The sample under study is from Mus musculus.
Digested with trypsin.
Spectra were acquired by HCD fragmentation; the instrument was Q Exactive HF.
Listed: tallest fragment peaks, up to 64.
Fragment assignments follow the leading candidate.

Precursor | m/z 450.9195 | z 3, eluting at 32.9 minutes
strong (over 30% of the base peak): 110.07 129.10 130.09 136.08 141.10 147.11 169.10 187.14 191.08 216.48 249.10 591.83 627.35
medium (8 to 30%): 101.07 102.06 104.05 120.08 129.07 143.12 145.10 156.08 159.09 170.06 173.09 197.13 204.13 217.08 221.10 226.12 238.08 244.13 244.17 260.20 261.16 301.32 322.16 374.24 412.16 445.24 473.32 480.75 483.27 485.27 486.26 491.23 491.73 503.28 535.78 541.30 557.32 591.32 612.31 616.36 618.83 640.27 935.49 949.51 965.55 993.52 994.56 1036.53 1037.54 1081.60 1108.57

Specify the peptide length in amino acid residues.
12 residues long.

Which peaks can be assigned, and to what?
{"y1 +K": 147.11, "y2 +N": 261.16, "y3 +I": 374.24, "y9": 1081.60, "y9^2+": 541.30, "y10^2+ +T": 591.83, "y11^2+ +A": 627.35, "b2 +PA": 169.10, "y1-H2O": 129.10, "y1-NH3": 130.09, "y2-NH3": 244.13, "y11-NH3^2+": 618.83, "a2": 141.10, "precursor-NH3^3+": 445.24, "imm Y": 136.08}

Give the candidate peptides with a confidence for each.
PATSYVRTTINK (very strong)

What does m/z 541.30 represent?
The ion observed at m/z 541.30 is y9^2+. It represents the last 9 residues (SYVRTTINK), charge 2+.

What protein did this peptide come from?
Large ribosomal subunit protein eL28 (Rpl28, P41105), residues 73 to 84.

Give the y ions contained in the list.
y1, y2, y3, y9, y10 and y11.